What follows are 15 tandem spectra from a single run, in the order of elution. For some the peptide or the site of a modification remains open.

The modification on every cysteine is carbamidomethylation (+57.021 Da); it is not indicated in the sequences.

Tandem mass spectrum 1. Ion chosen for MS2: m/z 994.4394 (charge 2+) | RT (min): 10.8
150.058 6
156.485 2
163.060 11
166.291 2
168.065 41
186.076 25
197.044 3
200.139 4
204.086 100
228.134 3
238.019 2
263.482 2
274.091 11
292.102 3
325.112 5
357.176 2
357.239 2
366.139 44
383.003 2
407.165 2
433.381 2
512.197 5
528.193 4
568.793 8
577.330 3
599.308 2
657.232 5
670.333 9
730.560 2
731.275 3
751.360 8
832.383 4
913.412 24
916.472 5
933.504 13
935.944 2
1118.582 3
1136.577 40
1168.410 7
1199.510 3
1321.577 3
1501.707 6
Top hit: NLEKNSTK, glycosylated (about 1054 Da of glycan, composition uncertain)
Confidence in the match: strong
Observed mass: 1986.864 Da
What each peak is: 168.065 HexNAc-2H2O, 186.076 HexNAc-H2O, 200.139 a2, 204.086 HexNAc, 228.134 b2, 357.176 b3, 366.139 HexHexNAc, 528.193 Hex2HexNAc, 568.793 Y1²⁺, 577.330 y5, 599.308 b5, 670.333 Y2²⁺, 751.360 Y3²⁺, 832.383 Y4²⁺, 913.412 Y5²⁺, 933.504 Y0, 1136.577 Y1, 1501.707 Y3

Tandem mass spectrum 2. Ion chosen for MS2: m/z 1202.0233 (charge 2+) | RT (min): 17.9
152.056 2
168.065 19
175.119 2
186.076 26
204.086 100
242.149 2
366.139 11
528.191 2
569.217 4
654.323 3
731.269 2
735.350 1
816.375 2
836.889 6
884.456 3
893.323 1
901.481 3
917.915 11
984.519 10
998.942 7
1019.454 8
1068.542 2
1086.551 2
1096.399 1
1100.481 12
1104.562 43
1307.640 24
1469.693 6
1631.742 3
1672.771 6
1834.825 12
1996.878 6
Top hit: LQLSNGN(HexNAc5Hex3)R
Confidence in the match: strong
Observed mass: 2402.032 Da
Residues the ladder does not order: L1-Q2, L3-N7
What each peak is: 168.065 HexNAc-2H2O, 175.119 y1, 186.076 HexNAc-H2O, 204.086 HexNAc, 242.149 b2, 366.139 HexHexNAc, 528.191 Hex2HexNAc, 654.323 Y2²⁺, 735.350 Y3²⁺, 816.375 Y4²⁺, 901.481 Y0, 1104.562 Y1, 1307.640 Y2, 1469.693 Y3, 1631.742 Y4

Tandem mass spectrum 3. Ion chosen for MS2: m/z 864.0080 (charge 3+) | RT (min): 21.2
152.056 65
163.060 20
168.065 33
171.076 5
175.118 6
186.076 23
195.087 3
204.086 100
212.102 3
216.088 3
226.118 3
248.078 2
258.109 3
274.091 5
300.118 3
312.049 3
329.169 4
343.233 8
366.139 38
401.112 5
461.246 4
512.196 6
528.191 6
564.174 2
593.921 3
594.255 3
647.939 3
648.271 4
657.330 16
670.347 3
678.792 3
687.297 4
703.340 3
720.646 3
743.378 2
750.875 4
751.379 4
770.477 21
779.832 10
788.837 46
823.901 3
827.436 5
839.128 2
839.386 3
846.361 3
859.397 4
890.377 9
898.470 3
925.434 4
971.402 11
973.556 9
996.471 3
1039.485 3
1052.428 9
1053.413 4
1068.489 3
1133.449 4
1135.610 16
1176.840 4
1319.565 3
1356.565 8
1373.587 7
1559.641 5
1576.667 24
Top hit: QECYAFNGTQR plus an N-glycan near 1216 Da; its composition is open
Confidence in the match: strong
Observed mass: 2589.002 Da
What each peak is: 168.065 HexNAc-2H2O, 175.118 y1, 186.076 HexNAc-H2O, 204.086 HexNAc, 258.109 b2, 366.139 HexHexNAc, 401.112 b3-NH3, 461.246 y4, 528.191 Hex2HexNAc, 564.174 b4-NH3, 593.921 Y2³⁺, 594.255 Y2³⁺ iso1, 647.939 Y3³⁺, 648.271 Y3³⁺ iso1, 687.297 Y0²⁺, 788.837 Y1²⁺, 890.377 Y2²⁺, 971.402 Y3²⁺, 1052.428 Y4²⁺, 1053.413 b9-H2O, 1133.449 Y5²⁺, 1373.587 Y0, 1576.667 Y1

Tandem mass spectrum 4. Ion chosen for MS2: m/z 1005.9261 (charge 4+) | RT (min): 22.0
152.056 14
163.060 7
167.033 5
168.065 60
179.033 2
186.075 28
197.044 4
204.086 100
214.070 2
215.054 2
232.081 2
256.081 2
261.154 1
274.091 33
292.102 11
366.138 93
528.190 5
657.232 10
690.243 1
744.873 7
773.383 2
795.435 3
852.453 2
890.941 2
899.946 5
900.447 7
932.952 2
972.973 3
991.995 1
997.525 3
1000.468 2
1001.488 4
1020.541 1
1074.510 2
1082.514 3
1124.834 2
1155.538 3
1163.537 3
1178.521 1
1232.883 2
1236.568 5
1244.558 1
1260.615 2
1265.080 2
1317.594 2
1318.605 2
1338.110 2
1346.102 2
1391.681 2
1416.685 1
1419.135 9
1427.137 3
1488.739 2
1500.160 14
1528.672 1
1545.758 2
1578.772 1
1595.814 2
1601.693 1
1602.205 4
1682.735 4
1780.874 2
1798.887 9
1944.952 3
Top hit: no peptide assigned
Observed mass: 4019.675 Da

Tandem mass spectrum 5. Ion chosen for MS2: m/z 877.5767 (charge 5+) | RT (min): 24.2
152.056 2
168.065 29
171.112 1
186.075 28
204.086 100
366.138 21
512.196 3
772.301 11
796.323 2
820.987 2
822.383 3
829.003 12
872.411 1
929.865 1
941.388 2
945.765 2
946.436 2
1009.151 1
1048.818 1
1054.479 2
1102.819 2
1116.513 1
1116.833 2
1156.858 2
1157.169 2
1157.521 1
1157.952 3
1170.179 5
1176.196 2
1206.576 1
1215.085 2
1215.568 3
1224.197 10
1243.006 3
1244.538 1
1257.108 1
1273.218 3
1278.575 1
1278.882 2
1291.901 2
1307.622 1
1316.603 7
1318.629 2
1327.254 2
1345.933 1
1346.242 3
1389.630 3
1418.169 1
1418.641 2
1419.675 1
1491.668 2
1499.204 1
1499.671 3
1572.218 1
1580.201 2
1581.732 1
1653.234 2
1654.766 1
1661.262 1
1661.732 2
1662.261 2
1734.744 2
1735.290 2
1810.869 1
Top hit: no confident match
Observed mass: 4382.847 Da

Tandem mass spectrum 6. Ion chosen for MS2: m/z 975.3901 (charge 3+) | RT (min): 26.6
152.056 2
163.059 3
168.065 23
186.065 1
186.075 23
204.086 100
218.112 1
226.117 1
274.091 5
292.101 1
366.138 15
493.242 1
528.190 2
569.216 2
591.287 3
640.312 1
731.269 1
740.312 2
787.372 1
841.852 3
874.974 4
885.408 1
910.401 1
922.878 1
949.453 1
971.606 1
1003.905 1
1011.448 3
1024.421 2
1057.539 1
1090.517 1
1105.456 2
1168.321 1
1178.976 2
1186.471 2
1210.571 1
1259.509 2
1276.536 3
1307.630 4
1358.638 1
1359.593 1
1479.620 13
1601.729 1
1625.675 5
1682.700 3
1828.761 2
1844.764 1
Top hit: NNCTFFSCVK plus an N-glycan near 1648 Da; its composition is open
Confidence in the match: strong
Observed mass: 2923.148 Da
What each peak is: 168.065 HexNAc-2H2O, 186.075 HexNAc-H2O, 204.086 HexNAc, 366.138 HexHexNAc, 493.242 y4, 528.190 Hex2HexNAc, 640.312 y5, 740.312 Y1²⁺, 787.372 y6, 841.852 Y2²⁺, 922.878 Y3²⁺, 1003.905 Y4²⁺, 1276.536 Y0, 1479.620 Y1, 1625.675 Y1+Fuc, 1682.700 Y2, 1828.761 Y2+Fuc, 1844.764 Y3

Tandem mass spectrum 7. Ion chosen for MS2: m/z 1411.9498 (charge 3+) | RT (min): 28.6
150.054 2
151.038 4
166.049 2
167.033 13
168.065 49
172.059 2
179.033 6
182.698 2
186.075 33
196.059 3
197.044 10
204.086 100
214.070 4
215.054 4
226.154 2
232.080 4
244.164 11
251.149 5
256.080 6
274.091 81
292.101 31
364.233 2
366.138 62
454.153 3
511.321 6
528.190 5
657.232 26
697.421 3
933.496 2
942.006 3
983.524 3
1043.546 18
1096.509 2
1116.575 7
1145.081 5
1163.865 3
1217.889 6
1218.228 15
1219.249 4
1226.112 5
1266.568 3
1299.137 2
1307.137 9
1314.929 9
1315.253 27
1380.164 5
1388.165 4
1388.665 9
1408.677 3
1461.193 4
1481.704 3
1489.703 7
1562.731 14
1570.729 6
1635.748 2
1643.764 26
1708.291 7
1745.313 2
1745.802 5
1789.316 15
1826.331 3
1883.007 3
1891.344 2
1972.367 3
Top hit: LHINHNN(HexNAc4Hex5Fuc1NeuAc2)LTESVGPLPK
Confidence in the match: strong
Observed mass: 4232.828 Da
Residues the ladder does not order: L1-H2, N4-E10, S11-V12, G13-L15, P16-K17
What each peak is: 168.065 HexNAc-2H2O, 186.075 HexNAc-H2O, 204.086 HexNAc, 226.154 y2-H2O, 244.164 y2, 251.149 b2, 274.091 NeuAc-H2O, 292.101 NeuAc, 364.233 b3, 366.138 HexHexNAc, 511.321 y5, 528.190 Hex2HexNAc, 657.232 HexHexNAcNeuAc, 697.421 y7, 942.006 Y0²⁺, 1043.546 Y1²⁺, 1116.575 Y1+Fuc²⁺, 1145.081 Y2²⁺, 1226.112 Y3²⁺, 1307.137 Y4²⁺, 1388.165 Y5²⁺, 1388.665 Y5²⁺ iso1, 1883.007 Y0

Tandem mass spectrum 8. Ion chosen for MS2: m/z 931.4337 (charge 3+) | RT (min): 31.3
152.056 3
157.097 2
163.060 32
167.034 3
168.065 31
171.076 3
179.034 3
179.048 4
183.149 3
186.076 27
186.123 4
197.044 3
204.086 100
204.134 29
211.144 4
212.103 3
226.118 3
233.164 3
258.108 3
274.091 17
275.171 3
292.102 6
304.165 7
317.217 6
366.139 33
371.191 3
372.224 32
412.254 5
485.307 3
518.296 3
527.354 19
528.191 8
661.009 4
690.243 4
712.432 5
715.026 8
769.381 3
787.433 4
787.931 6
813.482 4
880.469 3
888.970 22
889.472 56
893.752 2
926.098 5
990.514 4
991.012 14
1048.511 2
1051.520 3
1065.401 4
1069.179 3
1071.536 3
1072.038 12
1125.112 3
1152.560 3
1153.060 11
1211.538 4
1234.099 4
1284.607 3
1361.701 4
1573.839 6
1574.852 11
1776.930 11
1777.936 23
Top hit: GVFITNETGQPLIGK, glycosylated (about 1216 Da of glycan, composition uncertain), taking the precursor as the M+2 isotope peak
Confidence in the match: strong
Observed mass: 2791.279 Da
What each peak is: 157.097 b2, 168.065 HexNAc-2H2O, 183.149 int. PL-CO, 186.076 HexNAc-H2O, 186.123 y2-H2O, 204.086 HexNAc, 204.134 y2, 211.144 int. PL, 226.118 int. QP, 304.165 b3, 317.217 y3, 366.139 HexHexNAc, 518.296 b5, 527.354 y5, 528.191 Hex2HexNAc, 712.432 y7, 787.433 Y0²⁺, 787.931 Y0²⁺ iso1, 813.482 y8, 888.970 Y1²⁺, 990.514 Y2²⁺, 1071.536 Y3²⁺, 1152.560 Y4²⁺, 1776.930 Y1

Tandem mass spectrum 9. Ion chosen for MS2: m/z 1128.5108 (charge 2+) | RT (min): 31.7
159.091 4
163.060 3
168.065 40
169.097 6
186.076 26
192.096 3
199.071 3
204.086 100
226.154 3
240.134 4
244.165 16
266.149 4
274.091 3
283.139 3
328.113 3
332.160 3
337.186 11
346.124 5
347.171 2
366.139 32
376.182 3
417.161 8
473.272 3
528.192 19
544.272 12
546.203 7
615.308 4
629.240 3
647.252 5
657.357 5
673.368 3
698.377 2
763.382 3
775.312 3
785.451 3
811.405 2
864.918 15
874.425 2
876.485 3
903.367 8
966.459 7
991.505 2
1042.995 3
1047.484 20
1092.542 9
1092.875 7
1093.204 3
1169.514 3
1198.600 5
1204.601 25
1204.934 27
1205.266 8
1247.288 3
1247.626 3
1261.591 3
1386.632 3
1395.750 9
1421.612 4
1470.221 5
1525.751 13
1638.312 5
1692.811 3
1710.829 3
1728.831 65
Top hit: YSVANDTGFVDIPK with an N-glycan of about 730 Da, composition not settled
Confidence in the match: strong
Observed mass: 2255.007 Da
What each peak is: 168.065 HexNAc-2H2O, 186.076 HexNAc-H2O, 204.086 HexNAc, 226.154 y2-H2O, 244.165 y2, 332.160 b3-H2O, 366.139 HexHexNAc, 528.192 Hex2HexNAc, 544.272 y10-H2O²⁺, 763.382 Y0²⁺, 864.918 Y1²⁺, 876.485 y8, 966.459 Y2²⁺, 991.505 y9, 1047.484 Y3²⁺, 1169.514 b11, 1525.751 Y0, 1728.831 Y1

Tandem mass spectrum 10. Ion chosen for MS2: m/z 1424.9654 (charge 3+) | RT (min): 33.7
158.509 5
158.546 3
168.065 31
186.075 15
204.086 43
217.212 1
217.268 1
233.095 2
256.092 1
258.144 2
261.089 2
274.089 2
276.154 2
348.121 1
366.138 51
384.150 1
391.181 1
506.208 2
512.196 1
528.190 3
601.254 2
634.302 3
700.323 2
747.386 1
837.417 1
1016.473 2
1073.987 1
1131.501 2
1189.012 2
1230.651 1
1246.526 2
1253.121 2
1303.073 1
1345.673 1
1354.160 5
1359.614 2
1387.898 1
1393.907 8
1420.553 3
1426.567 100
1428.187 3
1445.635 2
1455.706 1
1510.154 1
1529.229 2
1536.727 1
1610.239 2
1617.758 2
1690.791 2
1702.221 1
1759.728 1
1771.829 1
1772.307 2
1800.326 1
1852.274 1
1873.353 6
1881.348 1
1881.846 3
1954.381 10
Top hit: not identified
Observed mass: 4271.874 Da

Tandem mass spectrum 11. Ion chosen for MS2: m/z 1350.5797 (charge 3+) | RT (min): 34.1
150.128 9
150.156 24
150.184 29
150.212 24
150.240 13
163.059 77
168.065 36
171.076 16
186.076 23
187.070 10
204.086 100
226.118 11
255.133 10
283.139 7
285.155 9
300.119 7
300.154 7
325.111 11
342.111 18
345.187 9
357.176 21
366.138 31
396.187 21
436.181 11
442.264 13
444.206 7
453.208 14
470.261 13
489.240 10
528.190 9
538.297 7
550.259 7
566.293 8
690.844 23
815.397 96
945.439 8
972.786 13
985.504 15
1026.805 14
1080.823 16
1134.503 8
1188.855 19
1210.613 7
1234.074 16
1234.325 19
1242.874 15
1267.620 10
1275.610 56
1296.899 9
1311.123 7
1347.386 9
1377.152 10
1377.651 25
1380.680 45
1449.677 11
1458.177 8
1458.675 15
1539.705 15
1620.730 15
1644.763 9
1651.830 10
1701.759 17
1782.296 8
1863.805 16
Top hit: no reliable match
Observed mass: 4048.717 Da

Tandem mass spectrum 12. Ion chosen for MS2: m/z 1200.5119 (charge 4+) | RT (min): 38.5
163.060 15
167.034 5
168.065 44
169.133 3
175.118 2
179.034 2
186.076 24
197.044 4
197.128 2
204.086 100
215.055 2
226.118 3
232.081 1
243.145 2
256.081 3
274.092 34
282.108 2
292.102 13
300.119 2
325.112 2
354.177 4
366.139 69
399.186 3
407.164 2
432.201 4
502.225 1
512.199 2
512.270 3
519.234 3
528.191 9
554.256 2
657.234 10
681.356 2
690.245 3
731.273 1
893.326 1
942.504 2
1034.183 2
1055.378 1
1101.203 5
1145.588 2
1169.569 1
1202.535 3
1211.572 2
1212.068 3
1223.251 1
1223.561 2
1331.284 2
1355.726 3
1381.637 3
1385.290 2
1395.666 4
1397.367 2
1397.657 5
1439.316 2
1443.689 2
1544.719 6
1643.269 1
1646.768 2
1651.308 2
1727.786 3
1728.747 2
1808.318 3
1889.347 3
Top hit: no reliable match
Observed mass: 4798.018 Da

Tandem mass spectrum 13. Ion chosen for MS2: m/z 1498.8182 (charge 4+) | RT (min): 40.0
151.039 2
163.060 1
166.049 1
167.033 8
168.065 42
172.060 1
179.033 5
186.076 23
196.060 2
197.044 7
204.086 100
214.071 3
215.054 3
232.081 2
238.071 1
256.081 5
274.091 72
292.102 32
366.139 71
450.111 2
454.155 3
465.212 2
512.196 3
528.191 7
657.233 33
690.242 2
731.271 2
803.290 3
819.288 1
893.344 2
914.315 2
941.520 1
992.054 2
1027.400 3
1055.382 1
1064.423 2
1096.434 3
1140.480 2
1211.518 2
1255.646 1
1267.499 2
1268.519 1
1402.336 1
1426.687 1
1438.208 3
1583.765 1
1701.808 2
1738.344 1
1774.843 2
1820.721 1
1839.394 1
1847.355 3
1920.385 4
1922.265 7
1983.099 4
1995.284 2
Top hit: unknown
Observed mass: 5991.244 Da

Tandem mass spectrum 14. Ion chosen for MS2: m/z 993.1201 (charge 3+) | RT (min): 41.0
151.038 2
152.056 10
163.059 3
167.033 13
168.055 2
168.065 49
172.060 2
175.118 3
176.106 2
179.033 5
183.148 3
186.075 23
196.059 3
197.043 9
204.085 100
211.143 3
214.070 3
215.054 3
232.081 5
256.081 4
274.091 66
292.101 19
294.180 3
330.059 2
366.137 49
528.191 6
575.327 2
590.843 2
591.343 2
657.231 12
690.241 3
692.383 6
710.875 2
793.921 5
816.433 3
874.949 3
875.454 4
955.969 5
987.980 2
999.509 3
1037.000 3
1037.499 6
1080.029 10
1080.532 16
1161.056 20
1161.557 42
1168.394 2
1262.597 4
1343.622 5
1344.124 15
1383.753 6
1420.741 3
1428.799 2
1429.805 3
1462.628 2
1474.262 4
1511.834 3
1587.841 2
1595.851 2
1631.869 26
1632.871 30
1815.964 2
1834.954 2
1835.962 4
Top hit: FTPPVVN(HexNAc3Hex4NeuAc1)VTWLR
Confidence in the match: strong
Observed mass: 2976.338 Da
Residues the ladder does not order: F1-T2, P3-V8, T9-L11
What each peak is: 168.065 HexNAc-2H2O, 175.118 y1, 186.075 HexNAc-H2O, 204.085 HexNAc, 274.091 NeuAc-H2O, 292.101 NeuAc, 294.180 int. PPV, 366.137 HexHexNAc, 528.191 Hex2HexNAc, 575.327 y4, 590.843 y10²⁺, 591.343 y10²⁺ iso1, 657.231 HexHexNAcNeuAc, 816.433 Y1²⁺, 1080.029 Y4²⁺, 1080.532 Y4²⁺ iso1, 1161.056 Y5²⁺, 1161.557 Y5²⁺ iso1, 1428.799 Y0, 1429.805 Y0 iso1, 1631.869 Y1, 1632.871 Y1 iso1, 1834.954 Y2, 1835.962 Y2 iso1

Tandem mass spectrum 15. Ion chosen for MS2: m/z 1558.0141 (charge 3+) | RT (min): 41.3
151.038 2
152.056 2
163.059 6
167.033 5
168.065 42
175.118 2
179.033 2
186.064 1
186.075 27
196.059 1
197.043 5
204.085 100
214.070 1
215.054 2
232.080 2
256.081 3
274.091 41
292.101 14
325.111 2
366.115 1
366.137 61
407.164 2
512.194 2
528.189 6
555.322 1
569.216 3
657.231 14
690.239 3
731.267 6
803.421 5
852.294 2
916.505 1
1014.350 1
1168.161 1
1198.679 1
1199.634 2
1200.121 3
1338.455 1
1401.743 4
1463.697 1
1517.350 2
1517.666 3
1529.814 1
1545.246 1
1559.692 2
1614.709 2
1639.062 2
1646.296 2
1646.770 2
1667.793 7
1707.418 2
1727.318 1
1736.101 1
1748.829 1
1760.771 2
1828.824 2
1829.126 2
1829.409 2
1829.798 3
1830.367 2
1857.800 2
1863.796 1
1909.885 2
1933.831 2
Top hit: unknown
Observed mass: 4671.020 Da

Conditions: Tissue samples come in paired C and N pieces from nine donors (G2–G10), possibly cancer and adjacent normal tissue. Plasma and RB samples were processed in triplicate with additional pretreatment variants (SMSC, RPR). The proteins had been digested by trypsin. How were the ions fragmented? By HCD.